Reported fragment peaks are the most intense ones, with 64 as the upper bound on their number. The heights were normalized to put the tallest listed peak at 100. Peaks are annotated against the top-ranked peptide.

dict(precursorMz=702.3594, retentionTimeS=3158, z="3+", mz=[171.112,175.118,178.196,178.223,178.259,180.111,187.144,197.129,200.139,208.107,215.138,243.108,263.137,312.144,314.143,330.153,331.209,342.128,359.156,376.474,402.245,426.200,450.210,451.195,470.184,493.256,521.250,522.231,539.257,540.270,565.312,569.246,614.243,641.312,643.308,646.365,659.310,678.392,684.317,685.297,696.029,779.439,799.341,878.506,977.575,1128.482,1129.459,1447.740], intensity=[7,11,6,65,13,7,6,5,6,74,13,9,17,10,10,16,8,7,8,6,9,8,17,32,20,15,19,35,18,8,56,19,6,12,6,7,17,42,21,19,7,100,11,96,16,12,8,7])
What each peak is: 175.118 [y(1)], 331.209 [y(3)], 402.245 [y(4)], 565.312 [y(5)], 678.392 [y(6)], 779.439 [y(7)], 878.506 [y(8)], 977.575 [y(9)], 659.310 [b(6)], 1128.482 [b(10)], 215.138 [a(2)], 342.128 [PED internal], 470.184 [PEDQ internal]
Proposed sequence: ELSPMTPEDQVVTLYAGVR, 99%
Modified residues: none
Formula: C92H149N23O31S
Theoretical neutral mass: 2104.0511 Da
Precursor mass error: +2.5 ppm
Explained intensity: 43%
Bonds covered: 9 of 18
Source protein: Uncharacterized protein (I4F81_010842, A0ACC3CDJ7)
Position in protein: 473-491
Precursor neutral mass: 2104.056 Da
Residues whose order the peaks leave open: E1-T6, P7-Q10, G17-V18

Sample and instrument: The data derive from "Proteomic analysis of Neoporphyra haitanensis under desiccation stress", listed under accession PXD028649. The analysed material came from Pyropia haitanensis. Conditions of this sample: material: thalli; treatment: hydrated (control). Digest: trypsin. How were the spectra acquired? On Orbitrap Fusion Lumos, using HCD.